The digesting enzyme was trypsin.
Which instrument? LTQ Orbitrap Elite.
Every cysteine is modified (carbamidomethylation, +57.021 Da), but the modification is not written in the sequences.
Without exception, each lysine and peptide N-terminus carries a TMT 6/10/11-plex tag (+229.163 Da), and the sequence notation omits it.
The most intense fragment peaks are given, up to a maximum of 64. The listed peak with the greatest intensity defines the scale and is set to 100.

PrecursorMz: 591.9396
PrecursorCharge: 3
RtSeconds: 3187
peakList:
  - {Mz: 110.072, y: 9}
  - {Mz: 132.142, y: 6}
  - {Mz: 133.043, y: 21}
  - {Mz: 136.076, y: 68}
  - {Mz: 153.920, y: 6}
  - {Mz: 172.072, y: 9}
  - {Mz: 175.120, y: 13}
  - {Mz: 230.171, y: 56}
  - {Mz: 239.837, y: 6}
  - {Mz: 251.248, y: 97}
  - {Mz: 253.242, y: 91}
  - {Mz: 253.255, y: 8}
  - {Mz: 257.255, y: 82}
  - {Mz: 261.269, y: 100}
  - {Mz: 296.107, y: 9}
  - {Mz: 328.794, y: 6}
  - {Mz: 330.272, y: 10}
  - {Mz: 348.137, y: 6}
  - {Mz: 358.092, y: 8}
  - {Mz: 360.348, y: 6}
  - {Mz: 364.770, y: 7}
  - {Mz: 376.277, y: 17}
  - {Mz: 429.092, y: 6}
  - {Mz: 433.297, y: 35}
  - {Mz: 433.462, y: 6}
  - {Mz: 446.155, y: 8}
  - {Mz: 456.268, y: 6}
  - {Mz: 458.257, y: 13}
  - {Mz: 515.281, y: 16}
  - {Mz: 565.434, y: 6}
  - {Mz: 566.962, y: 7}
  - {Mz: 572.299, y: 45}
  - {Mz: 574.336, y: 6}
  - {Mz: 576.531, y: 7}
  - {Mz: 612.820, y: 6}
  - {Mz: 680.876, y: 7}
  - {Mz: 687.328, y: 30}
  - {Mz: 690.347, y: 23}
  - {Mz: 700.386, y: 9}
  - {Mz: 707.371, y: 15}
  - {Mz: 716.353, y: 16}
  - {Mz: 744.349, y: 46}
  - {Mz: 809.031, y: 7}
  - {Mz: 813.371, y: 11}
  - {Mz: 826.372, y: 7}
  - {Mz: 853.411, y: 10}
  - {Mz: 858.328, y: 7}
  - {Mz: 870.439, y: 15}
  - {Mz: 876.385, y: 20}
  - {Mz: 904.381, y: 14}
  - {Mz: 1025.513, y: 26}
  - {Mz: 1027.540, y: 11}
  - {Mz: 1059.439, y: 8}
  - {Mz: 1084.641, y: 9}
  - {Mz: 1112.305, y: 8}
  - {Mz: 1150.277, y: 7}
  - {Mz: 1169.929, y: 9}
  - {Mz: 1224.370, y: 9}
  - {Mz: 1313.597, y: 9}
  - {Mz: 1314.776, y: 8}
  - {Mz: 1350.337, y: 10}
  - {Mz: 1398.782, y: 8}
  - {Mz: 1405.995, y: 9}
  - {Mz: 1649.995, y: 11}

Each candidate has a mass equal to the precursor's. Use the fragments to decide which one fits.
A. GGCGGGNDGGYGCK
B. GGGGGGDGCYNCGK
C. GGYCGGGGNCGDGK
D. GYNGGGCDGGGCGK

Option B, GGGGGGDGCYNCGK.

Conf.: near certain, 99%
Annotated peaks: immonium Y (136.076) | cleaved tag (230.171) | b(8) (744.349) | b(6) (572.299) | y(2) (433.297) | b(7) (687.328) | y(4)-NH3 (690.347) | immonium C(cam) (133.043) | a(9) (876.385) | y(1) (376.277) | b(5) (515.281) | a(8) (716.353) | y(4) (707.371) | y(5) (870.439) | b(9) (904.381) | b(4) (458.257) | y(5)-NH3 (853.411) | internal GGG (172.072)